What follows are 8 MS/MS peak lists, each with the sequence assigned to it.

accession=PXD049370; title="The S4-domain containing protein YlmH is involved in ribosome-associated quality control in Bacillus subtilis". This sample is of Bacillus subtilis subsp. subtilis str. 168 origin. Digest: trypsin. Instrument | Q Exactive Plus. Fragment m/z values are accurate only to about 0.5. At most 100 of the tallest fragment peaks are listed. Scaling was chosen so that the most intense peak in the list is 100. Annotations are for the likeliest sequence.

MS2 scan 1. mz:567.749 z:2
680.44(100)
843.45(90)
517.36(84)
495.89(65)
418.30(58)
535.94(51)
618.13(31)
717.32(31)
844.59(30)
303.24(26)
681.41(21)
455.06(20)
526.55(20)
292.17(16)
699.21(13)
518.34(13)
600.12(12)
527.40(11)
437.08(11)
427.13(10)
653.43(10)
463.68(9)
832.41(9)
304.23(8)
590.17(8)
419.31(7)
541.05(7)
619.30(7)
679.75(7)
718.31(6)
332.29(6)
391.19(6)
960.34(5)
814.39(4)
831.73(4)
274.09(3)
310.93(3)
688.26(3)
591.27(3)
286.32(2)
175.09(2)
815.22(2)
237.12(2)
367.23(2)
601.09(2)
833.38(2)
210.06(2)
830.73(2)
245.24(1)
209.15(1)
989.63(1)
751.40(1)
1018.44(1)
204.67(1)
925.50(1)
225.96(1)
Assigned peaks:
y_1: 175.09
y_2: 303.24
y_3: 418.30
y_4: 517.36
y_5: 680.44
y_6: 843.45
y_7++: 495.89
b_3: 292.17
b_5: 618.13
b_6: 717.32
b_7: 832.41
b_8: 960.34
y_2-NH3: 286.32
b_3-H2O: 274.09
b_4-H2O: 437.08
b_6-H2O: 699.21
b_7-H2O: 814.39
y_3 isotope: 419.31
y_4 isotope: 518.34
b_5 isotope: 619.30
y_5 isotope: 681.41
b_6 isotope: 718.31
b_7-H2O isotope: 815.22
b_7 isotope: 833.38
y_6 isotope: 844.59
Assignment: SGM[+15.9949]YYVN[+0.9840]QR, 0.95
Explained intensity: 75%

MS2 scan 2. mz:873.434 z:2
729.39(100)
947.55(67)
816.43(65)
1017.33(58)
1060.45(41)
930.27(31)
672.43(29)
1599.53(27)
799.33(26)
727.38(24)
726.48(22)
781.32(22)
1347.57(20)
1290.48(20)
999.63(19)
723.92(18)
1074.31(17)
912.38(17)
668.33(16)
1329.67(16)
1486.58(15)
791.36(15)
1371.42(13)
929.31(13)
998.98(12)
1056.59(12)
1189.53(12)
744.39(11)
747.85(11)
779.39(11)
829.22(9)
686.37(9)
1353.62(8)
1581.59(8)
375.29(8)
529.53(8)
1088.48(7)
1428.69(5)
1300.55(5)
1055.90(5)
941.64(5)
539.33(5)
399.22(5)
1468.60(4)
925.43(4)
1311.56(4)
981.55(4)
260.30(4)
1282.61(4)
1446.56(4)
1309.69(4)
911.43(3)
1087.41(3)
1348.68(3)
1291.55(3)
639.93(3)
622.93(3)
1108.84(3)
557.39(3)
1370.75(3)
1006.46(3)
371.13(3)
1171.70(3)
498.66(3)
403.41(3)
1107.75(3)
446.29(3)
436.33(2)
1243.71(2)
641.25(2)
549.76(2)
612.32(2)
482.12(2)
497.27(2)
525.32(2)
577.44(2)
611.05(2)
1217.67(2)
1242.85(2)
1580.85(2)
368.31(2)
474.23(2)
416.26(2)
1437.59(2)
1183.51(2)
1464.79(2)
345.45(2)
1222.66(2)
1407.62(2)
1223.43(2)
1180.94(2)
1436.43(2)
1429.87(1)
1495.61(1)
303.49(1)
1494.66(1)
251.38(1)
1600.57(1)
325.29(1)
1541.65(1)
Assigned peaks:
y_2: 260.30
y_3: 375.29
y_4: 446.29
y_6: 672.43
y_7: 729.39
y_8: 816.43
y_9: 947.55
y_9++: 474.23
y_10: 1060.45
y_11: 1189.53
y_12: 1290.48
y_13: 1347.57
y_14: 1446.56
y_14++: 723.92
b_4: 399.22
b_7: 686.37
b_8: 799.33
b_9: 930.27
b_10: 1017.33
b_11: 1074.31
b_13: 1300.55
b_14: 1371.42
b_15: 1486.58
b_16: 1599.53
y_9-H2O: 929.31
y_13-H2O: 1329.67
y_14-H2O: 1428.69
y_15-H2O++: 779.39
b_6-H2O: 539.33
b_7-H2O: 668.33
b_8-H2O: 781.32
b_9-H2O: 912.38
b_11-H2O: 1056.59
b_13-H2O: 1282.61
b_14-H2O: 1353.62
b_15-H2O: 1468.60
b_16-H2O: 1581.59
a_4: 371.13
y_12 isotope: 1291.55
y_13 isotope: 1348.68
y_14-H2O isotope: 1429.87
b_16 isotope: 1600.57
Assignment: GIQ[+0.9840]VGTEIMSGPEADIK, 0.95
Explained intensity: 75%

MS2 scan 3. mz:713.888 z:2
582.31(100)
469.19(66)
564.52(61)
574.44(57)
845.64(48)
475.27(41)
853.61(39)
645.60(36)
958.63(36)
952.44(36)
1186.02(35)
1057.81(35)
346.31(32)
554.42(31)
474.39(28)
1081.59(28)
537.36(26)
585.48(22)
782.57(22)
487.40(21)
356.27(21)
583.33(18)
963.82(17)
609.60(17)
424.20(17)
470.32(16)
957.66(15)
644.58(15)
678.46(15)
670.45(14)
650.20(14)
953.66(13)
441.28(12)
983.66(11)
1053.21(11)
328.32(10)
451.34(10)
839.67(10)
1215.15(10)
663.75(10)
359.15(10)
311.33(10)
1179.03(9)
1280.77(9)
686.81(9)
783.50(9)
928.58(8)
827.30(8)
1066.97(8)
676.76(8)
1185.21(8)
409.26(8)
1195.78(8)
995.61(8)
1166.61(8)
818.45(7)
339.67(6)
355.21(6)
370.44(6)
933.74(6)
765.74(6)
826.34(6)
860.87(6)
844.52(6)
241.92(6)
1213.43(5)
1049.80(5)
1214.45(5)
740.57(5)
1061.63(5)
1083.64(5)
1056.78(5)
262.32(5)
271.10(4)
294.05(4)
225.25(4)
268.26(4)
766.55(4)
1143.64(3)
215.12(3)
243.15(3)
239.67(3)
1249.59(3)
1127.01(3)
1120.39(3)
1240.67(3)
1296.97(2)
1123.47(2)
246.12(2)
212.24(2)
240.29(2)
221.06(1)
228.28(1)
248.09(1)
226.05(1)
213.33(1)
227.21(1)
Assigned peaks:
y_3: 346.31
y_4: 475.27
y_5: 574.44
y_6: 645.60
y_7++: 359.15
y_8: 845.64
y_9: 958.63
y_10: 1057.81
y_11: 1186.02
b_3: 370.44
b_4: 469.19
b_5: 582.31
b_7: 782.57
b_8: 853.61
b_9: 952.44
b_10: 1081.59
b_11: 1195.78
y_3-H2O: 328.32
b_2-NH3: 225.25
b_4-H2O: 451.34
b_5-H2O: 564.52
a_4: 441.28
a_5: 554.42
b_4 isotope: 470.32
b_5 isotope: 583.33
b_7 isotope: 783.50
Assignment: LQQVIEAAVQ[+0.9840]NGR, 0.98
Explained intensity: 59%

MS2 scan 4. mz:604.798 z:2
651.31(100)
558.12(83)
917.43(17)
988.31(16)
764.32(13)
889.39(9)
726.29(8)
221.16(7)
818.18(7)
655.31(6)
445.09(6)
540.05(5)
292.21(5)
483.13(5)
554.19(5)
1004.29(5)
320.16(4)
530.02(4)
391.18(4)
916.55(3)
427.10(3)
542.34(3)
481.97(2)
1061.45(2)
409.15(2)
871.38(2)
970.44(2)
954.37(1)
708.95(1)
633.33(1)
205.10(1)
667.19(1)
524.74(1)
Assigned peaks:
y_2: 205.10
y_3: 292.21
y_4: 391.18
y_5: 554.19
y_6: 651.31
y_7: 764.32
b_4: 445.09
b_5: 558.12
b_6: 655.31
b_7: 818.18
b_8: 917.43
b_9: 1004.29
b_4-H2O: 427.10
b_5-H2O: 540.05
a_8: 889.39
Assignment: Q[+0.9840]MALLPYVSGE, 0.95
Explained intensity: 80%

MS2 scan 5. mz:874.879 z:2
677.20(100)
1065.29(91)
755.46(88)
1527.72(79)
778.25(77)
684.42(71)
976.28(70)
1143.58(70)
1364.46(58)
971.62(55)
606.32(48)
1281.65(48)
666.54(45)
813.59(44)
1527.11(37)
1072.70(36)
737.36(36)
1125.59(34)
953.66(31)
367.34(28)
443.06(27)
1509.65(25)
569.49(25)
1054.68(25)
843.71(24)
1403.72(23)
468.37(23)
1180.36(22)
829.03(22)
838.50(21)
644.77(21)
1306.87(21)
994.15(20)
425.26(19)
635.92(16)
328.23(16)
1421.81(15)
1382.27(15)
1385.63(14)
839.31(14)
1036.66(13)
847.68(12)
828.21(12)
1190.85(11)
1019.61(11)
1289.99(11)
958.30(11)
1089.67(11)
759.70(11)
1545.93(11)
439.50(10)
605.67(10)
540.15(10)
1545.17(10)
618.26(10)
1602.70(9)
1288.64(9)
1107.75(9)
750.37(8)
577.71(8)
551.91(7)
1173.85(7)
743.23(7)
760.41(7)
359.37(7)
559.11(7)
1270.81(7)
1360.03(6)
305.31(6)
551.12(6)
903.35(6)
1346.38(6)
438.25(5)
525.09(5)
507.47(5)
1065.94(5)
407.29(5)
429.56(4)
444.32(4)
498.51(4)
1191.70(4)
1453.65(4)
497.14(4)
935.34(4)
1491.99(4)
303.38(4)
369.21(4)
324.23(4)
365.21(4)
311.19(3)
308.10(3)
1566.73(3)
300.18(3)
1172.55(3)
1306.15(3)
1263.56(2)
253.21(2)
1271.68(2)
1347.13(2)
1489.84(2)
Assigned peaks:
y_3: 367.34
y_4: 468.37
y_5: 569.49
y_6: 684.42
y_7: 755.46
y_9: 971.62
y_10: 1072.70
y_11: 1143.58
y_12: 1306.87
y_13: 1421.81
b_3: 328.23
b_5: 606.32
b_6: 677.20
b_7: 778.25
b_10: 1065.29
b_11: 1180.36
b_12: 1281.65
b_14: 1545.93
b_15: 1602.70
y_12-H2O: 1288.64
y_13-H2O: 1403.72
b_4-H2O: 425.26
b_7-H2O: 760.41
b_12-H2O: 1263.56
b_14-H2O: 1527.72
a_3: 300.18
a_7: 750.37
y_8++ or b_4: 443.06
Assignment: [+27.9949]-ADIDYATSEADTTYGK, 0.90
Explained intensity: 53%

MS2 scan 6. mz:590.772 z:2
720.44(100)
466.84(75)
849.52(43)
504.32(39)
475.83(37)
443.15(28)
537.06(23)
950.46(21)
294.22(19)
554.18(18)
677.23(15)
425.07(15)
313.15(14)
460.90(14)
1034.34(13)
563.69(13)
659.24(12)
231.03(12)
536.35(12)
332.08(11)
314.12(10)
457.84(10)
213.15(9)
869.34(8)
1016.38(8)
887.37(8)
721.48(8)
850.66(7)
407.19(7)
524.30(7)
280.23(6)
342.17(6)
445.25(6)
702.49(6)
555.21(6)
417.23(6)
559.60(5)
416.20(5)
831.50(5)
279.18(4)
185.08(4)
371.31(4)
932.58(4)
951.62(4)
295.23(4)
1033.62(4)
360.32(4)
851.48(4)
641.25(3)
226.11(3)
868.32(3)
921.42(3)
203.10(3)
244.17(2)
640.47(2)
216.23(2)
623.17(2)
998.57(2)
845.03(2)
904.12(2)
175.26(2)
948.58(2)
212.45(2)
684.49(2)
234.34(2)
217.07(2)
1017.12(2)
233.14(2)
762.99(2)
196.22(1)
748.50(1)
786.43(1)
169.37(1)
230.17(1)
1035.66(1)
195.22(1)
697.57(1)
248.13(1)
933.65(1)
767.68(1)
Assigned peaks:
y_2: 294.22
y_3: 407.19
y_4: 504.32
y_6: 720.44
y_7: 849.52
y_7++: 425.07
y_8: 950.46
y_8++: 475.83
b_2: 231.03
b_3: 332.08
b_6: 677.23
b_8: 887.37
b_9: 1034.34
y_7-H2O: 831.50
y_8-H2O++: 466.84
b_2-H2O: 213.15
b_4-H2O: 443.15
b_6-H2O: 659.24
b_8-H2O: 869.34
b_9-H2O: 1016.38
a_2: 203.10
y_6 isotope: 721.48
y_7 isotope: 850.66
y_8 isotope: 951.62
Assignment: DN[+0.9840]TEESPIFK, 0.95
Explained intensity: 66%

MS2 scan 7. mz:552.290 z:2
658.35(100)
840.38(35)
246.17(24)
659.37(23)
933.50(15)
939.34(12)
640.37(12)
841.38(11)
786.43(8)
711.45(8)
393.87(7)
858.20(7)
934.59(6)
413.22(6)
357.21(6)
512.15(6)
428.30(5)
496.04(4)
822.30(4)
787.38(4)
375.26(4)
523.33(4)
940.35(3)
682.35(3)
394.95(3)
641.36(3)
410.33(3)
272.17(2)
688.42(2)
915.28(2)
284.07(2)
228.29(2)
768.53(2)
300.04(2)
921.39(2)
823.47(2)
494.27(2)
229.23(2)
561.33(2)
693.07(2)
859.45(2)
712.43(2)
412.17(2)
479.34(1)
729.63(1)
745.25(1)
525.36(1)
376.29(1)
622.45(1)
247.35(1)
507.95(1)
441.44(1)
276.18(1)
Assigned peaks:
y_2: 246.17
y_3: 375.26
y_6: 658.35
y_7: 786.43
y_7++: 393.87
y_8: 933.50
y_3-H2O: 357.21
y_6-H2O: 640.37
b_4-H2O: 428.30
b_7-H2O: 711.45
b_8-H2O: 840.38
b_9-H2O: 939.34
y_3 isotope: 376.29
y_6 isotope: 659.37
b_7-H2O isotope: 712.43
y_7 isotope: 787.38
y_8 isotope: 934.59
Assignment: [+42.0106]-AGFKPGEEVK, 0.90
Explained intensity: 74%

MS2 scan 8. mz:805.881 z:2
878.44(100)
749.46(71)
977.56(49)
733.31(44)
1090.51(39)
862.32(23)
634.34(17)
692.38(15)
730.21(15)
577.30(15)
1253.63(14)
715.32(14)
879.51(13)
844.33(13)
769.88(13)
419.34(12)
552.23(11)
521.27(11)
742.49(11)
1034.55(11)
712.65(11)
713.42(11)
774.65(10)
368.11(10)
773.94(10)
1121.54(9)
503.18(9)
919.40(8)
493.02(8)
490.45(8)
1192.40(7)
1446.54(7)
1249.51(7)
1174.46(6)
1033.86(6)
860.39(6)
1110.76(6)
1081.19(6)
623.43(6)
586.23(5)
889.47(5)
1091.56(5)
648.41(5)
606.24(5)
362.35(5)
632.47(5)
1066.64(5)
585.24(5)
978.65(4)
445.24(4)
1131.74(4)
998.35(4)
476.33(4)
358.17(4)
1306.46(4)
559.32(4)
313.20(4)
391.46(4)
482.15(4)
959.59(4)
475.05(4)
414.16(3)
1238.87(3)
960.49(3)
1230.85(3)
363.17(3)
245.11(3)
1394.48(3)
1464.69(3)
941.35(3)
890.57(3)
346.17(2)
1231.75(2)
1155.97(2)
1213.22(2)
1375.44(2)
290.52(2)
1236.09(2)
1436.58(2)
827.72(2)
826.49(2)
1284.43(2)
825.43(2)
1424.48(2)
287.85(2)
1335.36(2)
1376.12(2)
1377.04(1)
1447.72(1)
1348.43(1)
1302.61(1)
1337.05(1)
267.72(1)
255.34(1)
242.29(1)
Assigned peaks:
y_4: 362.35
y_5: 419.34
y_6: 490.45
y_7: 577.30
y_8: 692.38
y_9: 749.46
y_10: 878.44
y_11: 977.56
y_12: 1090.51
y_13: 1253.63
b_2: 245.11
b_3: 358.17
b_4: 521.27
b_5: 634.34
b_6: 733.31
b_7: 862.32
b_8: 919.40
b_9: 1034.55
b_10: 1121.54
b_12: 1249.51
b_15: 1464.69
y_7-H2O: 559.32
y_10-H2O: 860.39
b_4-H2O: 503.18
b_6-H2O: 715.32
b_7-H2O: 844.33
y_10 isotope: 879.51
y_11 isotope: 978.65
y_12 isotope: 1091.56
Assignment: N[+0.9840]ELYLVEGDSAGGSAK, 0.99
Explained intensity: 65%